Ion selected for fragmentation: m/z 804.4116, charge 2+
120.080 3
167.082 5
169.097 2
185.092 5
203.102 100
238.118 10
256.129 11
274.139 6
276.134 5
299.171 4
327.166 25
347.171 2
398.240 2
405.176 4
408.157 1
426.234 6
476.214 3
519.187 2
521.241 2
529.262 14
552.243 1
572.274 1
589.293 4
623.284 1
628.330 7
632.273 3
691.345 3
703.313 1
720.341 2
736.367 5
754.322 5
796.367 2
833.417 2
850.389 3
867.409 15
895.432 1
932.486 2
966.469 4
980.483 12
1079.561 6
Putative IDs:
1. LAFQEFMIVPSAAPS (0.99)
Precursor error: +1.3 ppm; Matched intensity: 81%; Cleavages seen: 7 of 14; Source protein: Enolase (SMACR_00379, A0A8S8ZQ61)
Matched peaks:
120.08 → F immonium
169.10 → int. AP
185.09 → y2-18
203.10 → y2
256.13 → y3-18
274.14 → y3
276.13 → int. FQ
327.17 → y4-18
347.17 → int. AFQ
405.18 → int. FQE
408.16 → int. EFM
476.21 → int. AFQE
521.24 → int. EFMI
529.26 → y6
552.24 → int. FQEF
572.27 → b5-17
589.29 → b5
628.33 → y7
736.37 → b6
850.39 → b7-17
867.41 → b7
980.48 → b8
1079.56 → b9

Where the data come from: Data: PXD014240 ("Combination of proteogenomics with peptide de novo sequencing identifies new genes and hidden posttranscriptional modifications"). The analysed material came from Sordaria macrospora. Experimental condition: strain: R19027 (wild type); genotype: wild type; genome: PRJNA391581; material: mycelium; time: 7 days; medium: BMM liquid medium; method: trypsin digestion, pH 8. Protein cleavage by trypsin.